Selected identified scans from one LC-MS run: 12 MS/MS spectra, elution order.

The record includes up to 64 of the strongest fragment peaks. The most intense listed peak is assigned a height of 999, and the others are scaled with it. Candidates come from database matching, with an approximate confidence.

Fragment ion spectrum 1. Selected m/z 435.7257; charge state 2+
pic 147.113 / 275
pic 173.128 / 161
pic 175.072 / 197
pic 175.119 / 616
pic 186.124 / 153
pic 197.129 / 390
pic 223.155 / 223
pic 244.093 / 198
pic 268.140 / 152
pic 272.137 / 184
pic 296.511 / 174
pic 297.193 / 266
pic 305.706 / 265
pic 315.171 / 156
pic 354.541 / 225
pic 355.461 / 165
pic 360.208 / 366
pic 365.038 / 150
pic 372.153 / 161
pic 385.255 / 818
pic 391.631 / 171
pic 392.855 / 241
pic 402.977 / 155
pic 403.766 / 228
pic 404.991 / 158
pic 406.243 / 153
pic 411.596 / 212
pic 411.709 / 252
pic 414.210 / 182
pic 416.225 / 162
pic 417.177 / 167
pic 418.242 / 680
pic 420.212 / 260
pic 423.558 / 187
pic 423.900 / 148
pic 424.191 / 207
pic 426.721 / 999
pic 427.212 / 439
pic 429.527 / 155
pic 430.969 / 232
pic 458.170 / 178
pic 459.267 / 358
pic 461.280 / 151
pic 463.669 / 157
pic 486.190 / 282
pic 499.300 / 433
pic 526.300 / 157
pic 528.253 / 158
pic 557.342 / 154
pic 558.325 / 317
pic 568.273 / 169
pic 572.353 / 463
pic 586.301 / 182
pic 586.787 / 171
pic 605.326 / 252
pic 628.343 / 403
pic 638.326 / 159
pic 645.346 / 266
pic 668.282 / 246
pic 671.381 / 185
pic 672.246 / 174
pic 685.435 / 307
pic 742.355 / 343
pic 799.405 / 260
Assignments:
y1 +R	175.12
y3 +PL	385.26
y4 +N	499.30
y5 +E	628.34
y7 +GN	799.41
b4	372.15
b5 +N	486.19
parent-H2O^2	426.72
parent-NH3^2	427.21
Putative peptide: AGNENPLR
P(correct): 99%
Mods: none | Neutral mass: 869.437 Da | Order taken from the database: G2-N3, P6-L7

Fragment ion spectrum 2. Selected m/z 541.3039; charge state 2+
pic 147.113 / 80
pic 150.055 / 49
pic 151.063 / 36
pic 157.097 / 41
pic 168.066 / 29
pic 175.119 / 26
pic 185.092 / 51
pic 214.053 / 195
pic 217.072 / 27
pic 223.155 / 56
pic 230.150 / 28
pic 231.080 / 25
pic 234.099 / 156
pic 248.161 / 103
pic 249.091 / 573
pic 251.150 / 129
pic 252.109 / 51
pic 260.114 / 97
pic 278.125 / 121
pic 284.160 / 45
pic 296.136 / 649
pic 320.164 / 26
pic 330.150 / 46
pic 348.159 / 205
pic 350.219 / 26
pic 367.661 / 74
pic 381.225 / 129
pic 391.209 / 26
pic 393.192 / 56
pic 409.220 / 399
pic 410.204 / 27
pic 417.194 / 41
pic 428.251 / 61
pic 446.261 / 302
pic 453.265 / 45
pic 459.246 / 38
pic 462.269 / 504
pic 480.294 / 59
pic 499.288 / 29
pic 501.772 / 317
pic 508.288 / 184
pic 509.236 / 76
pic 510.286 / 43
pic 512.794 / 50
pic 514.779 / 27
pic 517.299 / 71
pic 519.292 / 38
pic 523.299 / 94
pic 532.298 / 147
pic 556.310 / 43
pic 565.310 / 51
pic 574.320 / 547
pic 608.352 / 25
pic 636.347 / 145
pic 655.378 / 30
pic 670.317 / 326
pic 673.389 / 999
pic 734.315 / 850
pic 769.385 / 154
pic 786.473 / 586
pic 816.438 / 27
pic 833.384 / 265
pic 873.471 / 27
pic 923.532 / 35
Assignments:
y1 +K	147.11
y2 +T	248.16
y4 +PT	446.26
y5 +A	517.30
y6 +G	574.32
y7 +V	673.39
y8 +I	786.47
y9 +H	923.53
y9^2	462.27
y10^2 +T	512.79
b3 +GTH	296.14
b4 +I	409.22
b5 +V	508.29
b6 +G	565.31
b7 +A	636.35
y2-H2O	230.15
y4-H2O	428.25
y5-H2O	499.29
y6-H2O	556.31
y7-H2O	655.38
y9-H2O^2	453.27
b3-H2O	278.13
b4-H2O	391.21
b9-H2O	816.44
b10-H2O^2	459.25
a4	381.23
a5	480.29
a7	608.35
parent-H2O^2	532.30
int(VG)	157.10
int(HI-CO)	223.16
int(HI)	251.15
int(HIV)	350.22
Putative peptide: GTHIVGAPTTK
P(correct): 99%
Mods: none | Neutral mass: 1080.593 Da | Order taken from the database: P8-T9

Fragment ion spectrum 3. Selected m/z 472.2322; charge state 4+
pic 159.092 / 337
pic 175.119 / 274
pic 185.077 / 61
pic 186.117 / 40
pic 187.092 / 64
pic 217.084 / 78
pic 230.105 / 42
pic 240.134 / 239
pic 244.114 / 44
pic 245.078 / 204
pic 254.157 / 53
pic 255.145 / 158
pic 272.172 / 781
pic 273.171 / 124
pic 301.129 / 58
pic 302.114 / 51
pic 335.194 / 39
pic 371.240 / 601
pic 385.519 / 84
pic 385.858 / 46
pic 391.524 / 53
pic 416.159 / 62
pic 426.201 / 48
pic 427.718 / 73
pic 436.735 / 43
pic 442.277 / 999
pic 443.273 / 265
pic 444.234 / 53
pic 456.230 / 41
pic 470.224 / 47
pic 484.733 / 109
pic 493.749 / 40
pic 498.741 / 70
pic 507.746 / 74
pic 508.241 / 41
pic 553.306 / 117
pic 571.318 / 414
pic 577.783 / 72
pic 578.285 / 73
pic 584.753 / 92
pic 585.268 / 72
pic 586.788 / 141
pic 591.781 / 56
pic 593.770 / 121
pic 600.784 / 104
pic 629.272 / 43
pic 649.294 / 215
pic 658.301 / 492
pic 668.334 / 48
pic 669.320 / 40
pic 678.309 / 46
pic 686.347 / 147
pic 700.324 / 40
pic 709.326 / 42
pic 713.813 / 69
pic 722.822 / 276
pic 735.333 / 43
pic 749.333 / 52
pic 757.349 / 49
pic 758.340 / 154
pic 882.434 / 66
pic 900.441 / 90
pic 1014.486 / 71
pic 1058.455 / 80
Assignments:
y1 +R	175.12
y2 +P	272.17
y3 +V	371.24
y4 +A	442.28
y5 +E	571.32
y6 +D	686.35
b9	900.44
b11 +GG	1014.49
b11^2	507.75
b12^2 +W	600.78
b13^2 +D	658.30
b14^2 +E	722.82
b15^2 +A	758.34
y2-NH3	255.15
y5-H2O	553.31
y6-H2O	668.33
y9-H2O^2	484.73
b2-H2O	240.13
b4-H2O	426.20
b6-H2O	669.32
b9-H2O	882.43
b11-H2O^2	498.74
b12-H2O^2	591.78
b13-H2O^2	649.29
b14-H2O^2	713.81
b15-H2O^2	749.33
int(DE-CO)	217.08
int(DE)	245.08
int(GGW)	301.13
int(WD)	302.11
int(GGWD)	416.16
imm. W	159.09
Putative peptide: EKGEKDGGVGGWDEAVPR
P(correct): 90%
Mods: none | Neutral mass: 1884.900 Da | Order taken from the database: E1-V9

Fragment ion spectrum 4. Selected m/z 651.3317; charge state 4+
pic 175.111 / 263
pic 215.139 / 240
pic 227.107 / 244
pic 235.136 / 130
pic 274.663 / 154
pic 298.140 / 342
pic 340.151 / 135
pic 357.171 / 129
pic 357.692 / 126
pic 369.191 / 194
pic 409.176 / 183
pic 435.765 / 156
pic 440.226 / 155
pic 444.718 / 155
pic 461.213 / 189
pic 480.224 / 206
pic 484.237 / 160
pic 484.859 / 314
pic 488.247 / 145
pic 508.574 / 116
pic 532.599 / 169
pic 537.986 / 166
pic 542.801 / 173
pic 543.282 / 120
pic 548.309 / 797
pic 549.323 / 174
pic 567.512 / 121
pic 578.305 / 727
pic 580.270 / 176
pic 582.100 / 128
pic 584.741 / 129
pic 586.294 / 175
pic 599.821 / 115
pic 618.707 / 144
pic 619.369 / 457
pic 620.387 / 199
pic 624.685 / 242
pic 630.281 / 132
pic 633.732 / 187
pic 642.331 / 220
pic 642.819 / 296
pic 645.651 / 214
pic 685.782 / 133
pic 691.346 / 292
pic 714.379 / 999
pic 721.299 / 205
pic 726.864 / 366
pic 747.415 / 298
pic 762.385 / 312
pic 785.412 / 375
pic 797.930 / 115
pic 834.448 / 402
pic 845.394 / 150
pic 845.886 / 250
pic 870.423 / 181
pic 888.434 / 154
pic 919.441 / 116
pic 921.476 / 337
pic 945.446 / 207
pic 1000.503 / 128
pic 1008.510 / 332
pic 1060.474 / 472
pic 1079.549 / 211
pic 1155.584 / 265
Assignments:
y4^2	274.66
y6 +QA	747.42
y7 +S	834.45
y8 +S	921.48
y9 +S	1008.51
y10 +A	1079.55
b7^2	357.69
b9 +SS	888.43
b9^2	444.72
b12 +PVA	1155.58
b12^2	578.31
b14^2 +PE	691.35
b15^2 +A	726.86
b16^2 +A	762.39
b9-H2O	870.42
b10-H2O^2	484.24
b20-H2O^2	919.44
int(APE)	298.14
Putative peptide: LPHSHAASSPVAPEAAASSSQAPLYR
P(correct): 90%
Mods: none | Neutral mass: 2601.298 Da | Order taken from the database: L1-A7, P10-A12, P13-E14, Q21-A22, P23-R26

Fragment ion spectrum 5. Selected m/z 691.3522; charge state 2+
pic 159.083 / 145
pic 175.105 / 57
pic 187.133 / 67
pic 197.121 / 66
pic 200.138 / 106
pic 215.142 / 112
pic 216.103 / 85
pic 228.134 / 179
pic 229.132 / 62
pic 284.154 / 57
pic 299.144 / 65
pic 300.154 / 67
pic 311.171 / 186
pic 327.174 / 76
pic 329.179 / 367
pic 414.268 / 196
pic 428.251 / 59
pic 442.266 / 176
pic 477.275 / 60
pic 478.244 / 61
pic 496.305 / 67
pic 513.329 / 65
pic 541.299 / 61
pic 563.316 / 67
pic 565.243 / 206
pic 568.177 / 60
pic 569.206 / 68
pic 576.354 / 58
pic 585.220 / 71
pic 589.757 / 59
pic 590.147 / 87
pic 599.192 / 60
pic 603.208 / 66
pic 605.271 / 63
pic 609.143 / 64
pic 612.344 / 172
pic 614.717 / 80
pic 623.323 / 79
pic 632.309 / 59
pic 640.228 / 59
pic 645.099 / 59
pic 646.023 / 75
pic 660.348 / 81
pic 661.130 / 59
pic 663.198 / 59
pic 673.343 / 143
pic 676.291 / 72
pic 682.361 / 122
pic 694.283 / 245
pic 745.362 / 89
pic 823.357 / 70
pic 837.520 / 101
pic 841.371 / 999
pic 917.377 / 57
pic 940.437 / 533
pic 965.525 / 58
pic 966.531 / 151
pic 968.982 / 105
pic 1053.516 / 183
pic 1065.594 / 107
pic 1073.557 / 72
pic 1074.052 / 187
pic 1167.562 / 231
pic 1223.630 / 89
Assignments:
y7	841.37
y8 +V	940.44
y9 +L	1053.52
y10 +N	1167.56
b2 +LT	215.14
b3 +N	329.18
b4 +L	442.27
y6-H2O	676.29
y7-H2O	823.36
b3-H2O	311.17
a4	414.27
int(TNLV)	428.25
Putative peptide: LTNLVFESESSR
P(correct): 90%
Mods: none | Neutral mass: 1380.690 Da | Order taken from the database: L1-T2, F6-R12

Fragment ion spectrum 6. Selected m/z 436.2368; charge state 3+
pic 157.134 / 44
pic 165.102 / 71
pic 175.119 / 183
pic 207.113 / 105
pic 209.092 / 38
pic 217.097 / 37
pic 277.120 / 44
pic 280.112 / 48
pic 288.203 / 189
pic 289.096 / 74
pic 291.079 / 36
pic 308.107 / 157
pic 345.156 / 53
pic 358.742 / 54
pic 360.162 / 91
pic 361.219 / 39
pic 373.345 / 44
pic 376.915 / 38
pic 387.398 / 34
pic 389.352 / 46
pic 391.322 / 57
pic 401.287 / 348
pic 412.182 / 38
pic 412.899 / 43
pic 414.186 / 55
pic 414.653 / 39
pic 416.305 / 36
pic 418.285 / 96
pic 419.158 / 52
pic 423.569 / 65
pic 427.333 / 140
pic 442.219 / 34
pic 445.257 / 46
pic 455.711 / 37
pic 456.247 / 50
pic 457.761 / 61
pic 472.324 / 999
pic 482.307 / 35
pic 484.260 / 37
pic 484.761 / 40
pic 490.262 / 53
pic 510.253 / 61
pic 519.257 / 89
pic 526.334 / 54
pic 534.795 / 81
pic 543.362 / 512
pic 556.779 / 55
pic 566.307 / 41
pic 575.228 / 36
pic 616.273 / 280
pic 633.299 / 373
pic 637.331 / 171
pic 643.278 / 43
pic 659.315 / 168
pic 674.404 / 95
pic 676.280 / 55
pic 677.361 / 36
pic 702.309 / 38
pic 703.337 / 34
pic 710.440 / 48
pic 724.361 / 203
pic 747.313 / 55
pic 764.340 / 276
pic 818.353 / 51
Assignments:
y1 +R	175.12
y2 +I	288.20
y3 +L	401.29
y4 +A	472.32
y5 +A	543.36
y6 +M	674.40
b5	519.26
b6 +N	633.30
b7 +M	764.34
b10^2 +AAL	510.25
y5-NH3	526.33
b6-NH3	616.27
b7-NH3	747.31
b8-NH3	818.35
Putative peptide: DKGFANMAALIR
P(correct): 99%
Mods: none | Neutral mass: 1305.689 Da | Order taken from the database: D1-A5

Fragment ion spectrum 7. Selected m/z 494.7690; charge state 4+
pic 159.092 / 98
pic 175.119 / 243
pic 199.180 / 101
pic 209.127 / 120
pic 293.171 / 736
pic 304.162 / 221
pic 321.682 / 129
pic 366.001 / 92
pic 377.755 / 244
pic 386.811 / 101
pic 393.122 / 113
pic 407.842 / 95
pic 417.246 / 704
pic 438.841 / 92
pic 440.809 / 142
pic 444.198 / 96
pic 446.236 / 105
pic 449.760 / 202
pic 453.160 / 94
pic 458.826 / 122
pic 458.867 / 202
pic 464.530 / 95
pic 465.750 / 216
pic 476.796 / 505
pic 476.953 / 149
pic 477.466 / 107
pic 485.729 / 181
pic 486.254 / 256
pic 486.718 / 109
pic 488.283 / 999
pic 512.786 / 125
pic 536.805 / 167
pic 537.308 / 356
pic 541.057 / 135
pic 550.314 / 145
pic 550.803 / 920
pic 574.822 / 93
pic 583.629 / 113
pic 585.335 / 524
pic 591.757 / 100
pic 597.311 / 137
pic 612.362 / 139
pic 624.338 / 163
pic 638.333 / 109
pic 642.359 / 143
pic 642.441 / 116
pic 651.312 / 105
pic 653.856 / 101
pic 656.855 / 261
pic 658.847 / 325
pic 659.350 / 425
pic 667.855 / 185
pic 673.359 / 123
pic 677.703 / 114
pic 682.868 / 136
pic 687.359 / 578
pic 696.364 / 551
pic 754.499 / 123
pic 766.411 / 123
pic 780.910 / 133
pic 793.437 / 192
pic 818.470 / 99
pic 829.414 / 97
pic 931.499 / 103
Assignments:
y1 +R	175.12
y2 +E	304.16
y3 +I	417.25
y3^2	209.13
y4 +A	488.28
y5 +P	585.34
y5^2	293.17
y6 +G	642.36
y6^2	321.68
b7	793.44
b8^2 +H	465.75
b10^2 +GL	550.80
b11^2 +F	624.34
b12^2 +S	667.86
b13^2 +G	696.36
b12-H2O^2	658.85
b13-H2O^2	687.36
b12-H2O^2 isotope	659.35
Putative peptide: RVFAFATHGLFSGPAIER
P(correct): 98%
Mods: none | Neutral mass: 1975.047 Da | Order taken from the database: R1-T7, G9-L10

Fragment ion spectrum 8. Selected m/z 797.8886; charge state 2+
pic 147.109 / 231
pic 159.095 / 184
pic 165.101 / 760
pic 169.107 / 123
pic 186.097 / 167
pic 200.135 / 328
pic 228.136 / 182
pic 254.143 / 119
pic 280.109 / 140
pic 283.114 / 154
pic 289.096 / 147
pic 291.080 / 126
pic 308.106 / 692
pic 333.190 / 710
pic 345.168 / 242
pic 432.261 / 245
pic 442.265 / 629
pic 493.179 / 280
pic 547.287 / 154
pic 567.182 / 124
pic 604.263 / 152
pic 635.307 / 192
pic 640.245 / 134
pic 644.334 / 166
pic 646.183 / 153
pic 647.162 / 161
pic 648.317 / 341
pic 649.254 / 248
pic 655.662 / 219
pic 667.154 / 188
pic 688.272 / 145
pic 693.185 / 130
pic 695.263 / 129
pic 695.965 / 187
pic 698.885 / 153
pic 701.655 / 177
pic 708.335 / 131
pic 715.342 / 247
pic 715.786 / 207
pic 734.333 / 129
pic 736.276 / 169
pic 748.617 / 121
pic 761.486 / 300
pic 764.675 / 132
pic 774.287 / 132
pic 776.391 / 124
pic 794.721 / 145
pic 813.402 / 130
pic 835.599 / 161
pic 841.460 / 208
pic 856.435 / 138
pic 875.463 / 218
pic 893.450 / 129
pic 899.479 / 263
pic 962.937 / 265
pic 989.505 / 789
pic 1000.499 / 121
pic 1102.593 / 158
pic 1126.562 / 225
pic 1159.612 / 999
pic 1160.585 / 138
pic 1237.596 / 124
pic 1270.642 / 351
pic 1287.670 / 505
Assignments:
y2 +WK	333.19
y3 +V	432.26
y4 +D	547.29
y7 +NLT	875.46
y8 +N	989.51
y9 +I	1102.59
y10 +G	1159.61
y11 +Q	1287.67
y11^2	644.33
b2 +FC[+57.0215]	308.11
y11-NH3	1270.64
y12-H2O^2	715.34
a2	280.11
Putative peptide: FC[+57.0215]QGINNLTDVWK
P(correct): 99%
Mods: carbamidomethylation on C2 | Neutral mass: 1593.763 Da | Order taken from the database: F1-C2, N7-T9, W12-K13

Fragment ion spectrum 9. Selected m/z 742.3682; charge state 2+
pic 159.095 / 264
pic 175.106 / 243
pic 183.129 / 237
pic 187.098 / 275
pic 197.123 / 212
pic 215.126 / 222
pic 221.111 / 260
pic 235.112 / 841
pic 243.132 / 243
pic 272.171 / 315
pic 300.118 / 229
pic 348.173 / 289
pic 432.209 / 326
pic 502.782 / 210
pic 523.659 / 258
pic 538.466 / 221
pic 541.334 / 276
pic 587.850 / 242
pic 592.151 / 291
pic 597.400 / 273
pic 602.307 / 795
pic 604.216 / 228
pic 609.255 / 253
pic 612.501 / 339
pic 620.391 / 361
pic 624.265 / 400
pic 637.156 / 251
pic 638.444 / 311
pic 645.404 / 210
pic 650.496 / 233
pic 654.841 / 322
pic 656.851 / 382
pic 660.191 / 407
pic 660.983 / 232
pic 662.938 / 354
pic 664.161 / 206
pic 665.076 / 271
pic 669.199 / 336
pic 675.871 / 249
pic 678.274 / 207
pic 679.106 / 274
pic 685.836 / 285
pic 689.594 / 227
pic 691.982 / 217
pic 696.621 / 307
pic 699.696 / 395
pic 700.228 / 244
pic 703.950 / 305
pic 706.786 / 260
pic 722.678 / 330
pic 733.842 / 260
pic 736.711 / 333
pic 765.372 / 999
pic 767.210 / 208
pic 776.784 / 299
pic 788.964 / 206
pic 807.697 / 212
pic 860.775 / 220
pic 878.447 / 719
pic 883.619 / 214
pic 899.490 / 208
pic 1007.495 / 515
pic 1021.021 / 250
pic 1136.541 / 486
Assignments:
y2 +PR	272.17
y3 +C[+57.0215]	432.21
y5 +GL	602.31
y6 +Y	765.37
y7 +L	878.45
y8 +E	1007.50
y9 +E	1136.54
parent-NH3^2	733.84
Putative peptide: YALEELYGLC[+57.0215]PR
P(correct): 99%
Mods: carbamidomethylation on C10 | Neutral mass: 1482.722 Da | Order taken from the database: Y1-L3, G8-L9, P11-R12

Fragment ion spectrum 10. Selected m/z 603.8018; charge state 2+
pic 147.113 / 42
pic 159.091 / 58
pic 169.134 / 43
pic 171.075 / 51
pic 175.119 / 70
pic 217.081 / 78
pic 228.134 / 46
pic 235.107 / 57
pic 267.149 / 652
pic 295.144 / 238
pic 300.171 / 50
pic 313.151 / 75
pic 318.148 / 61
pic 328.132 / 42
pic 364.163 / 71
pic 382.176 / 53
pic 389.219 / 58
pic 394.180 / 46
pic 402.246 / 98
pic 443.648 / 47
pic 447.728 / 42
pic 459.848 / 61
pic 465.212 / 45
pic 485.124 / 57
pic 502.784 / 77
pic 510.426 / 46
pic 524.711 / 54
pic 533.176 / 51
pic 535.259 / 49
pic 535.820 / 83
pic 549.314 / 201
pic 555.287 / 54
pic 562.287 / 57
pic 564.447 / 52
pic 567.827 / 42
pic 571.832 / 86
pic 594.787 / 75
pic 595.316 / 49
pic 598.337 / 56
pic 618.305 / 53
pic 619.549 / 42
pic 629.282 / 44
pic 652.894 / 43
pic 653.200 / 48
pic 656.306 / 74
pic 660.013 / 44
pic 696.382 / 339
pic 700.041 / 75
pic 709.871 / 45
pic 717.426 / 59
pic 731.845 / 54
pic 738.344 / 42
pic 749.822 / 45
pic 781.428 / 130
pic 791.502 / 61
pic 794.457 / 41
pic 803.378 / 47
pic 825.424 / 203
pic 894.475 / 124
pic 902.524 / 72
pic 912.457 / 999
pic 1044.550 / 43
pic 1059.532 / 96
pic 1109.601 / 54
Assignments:
y1 +R	175.12
y4 +AGV	402.25
y5 +F	549.31
y6 +F	696.38
y7 +E	825.42
y8 +S	912.46
y9 +F	1059.53
b2 +FF	295.14
b3 +S	382.18
y8-H2O^2	447.73
b3-H2O	364.16
a2	267.15
int(SE)	217.08
int(AGV)	228.13
int(FS)	235.11
Putative peptide: FFSEFFAGVR
P(correct): 99%
Mods: none | Neutral mass: 1205.589 Da | Order taken from the database: A7-V9

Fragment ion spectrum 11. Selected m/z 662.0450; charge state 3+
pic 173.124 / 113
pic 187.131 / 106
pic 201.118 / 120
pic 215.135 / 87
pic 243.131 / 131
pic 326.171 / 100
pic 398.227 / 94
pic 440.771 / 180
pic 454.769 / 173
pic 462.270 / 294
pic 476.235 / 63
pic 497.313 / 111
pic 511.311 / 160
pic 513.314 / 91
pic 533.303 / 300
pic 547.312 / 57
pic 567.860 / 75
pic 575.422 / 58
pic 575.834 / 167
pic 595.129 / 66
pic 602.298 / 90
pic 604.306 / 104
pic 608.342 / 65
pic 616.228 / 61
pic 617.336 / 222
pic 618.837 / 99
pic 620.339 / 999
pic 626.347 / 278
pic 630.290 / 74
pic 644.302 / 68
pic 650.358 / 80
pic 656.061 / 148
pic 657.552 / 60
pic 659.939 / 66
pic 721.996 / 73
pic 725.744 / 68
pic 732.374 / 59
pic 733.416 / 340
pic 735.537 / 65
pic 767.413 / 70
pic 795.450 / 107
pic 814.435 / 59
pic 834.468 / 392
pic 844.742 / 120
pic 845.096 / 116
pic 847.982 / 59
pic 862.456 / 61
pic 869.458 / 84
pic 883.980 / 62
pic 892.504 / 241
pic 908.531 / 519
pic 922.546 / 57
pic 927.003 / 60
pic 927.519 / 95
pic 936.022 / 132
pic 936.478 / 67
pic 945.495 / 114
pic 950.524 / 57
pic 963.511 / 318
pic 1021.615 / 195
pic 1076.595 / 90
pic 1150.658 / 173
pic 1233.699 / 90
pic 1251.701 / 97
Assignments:
y4	462.27
y5 +A	533.30
y6 +S	620.34
y7 +L	733.42
y8 +T	834.47
y9 +E	963.51
y10 +L	1076.60
y17^2	892.50
y18^2 +S	936.02
b5	513.31
b8 +PQG	795.45
b8^2	398.23
b9 +L	908.53
b9^2	454.77
b10 +L	1021.62
b10^2	511.31
b11 +E	1150.66
b11^2	575.83
b12 +T	1251.70
y9-H2O	945.50
b12-H2O	1233.70
int(LE)	243.13
Putative peptide: LSGVRPQGLLETLSASLSR
P(correct): 99%
Mods: none | Neutral mass: 1983.113 Da | Order taken from the database: G3-R5, P6-G8, S16-R19

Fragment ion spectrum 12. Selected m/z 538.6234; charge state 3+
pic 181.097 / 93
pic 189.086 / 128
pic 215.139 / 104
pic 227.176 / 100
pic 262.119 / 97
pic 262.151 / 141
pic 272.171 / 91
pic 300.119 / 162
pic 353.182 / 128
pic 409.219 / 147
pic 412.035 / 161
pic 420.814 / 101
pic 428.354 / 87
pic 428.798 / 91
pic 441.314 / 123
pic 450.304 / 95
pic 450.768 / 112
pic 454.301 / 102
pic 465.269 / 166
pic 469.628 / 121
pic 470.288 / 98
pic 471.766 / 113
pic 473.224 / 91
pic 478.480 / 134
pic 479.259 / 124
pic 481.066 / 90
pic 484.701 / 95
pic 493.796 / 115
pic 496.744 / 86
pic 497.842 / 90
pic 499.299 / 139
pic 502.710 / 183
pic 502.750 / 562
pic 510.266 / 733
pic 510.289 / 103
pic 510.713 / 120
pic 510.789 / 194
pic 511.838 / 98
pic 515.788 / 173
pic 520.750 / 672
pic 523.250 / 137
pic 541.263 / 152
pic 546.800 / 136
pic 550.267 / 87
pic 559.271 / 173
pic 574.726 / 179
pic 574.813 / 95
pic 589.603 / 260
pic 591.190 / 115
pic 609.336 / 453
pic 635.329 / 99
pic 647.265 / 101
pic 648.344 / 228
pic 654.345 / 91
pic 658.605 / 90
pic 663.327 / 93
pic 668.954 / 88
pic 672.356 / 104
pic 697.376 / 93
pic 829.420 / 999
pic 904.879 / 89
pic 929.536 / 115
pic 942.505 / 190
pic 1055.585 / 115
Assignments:
y2 +SR	262.15
y3 +F	409.22
y4 +T	510.27
y5 +V	609.34
y7 +GY	829.42
y8 +L	942.51
y9 +I	1055.59
b2 +ST	189.09
b6	559.27
b7 +I	672.36
b3-H2O	300.12
b6-H2O	541.26
b7-H2O	654.35
Putative peptide: STEAGIILGYVTFSR
P(correct): 99%
Mods: none | Neutral mass: 1612.848 Da | Order taken from the database: S1-T2, E3-I6, G9-Y10, S14-R15

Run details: Organism: Toxoplasma gondii ME49. Experimental condition: extract: streptavidin enrichment of biotinylated proteins, in-gel tryptic digest. The digest was prepared with trypsin.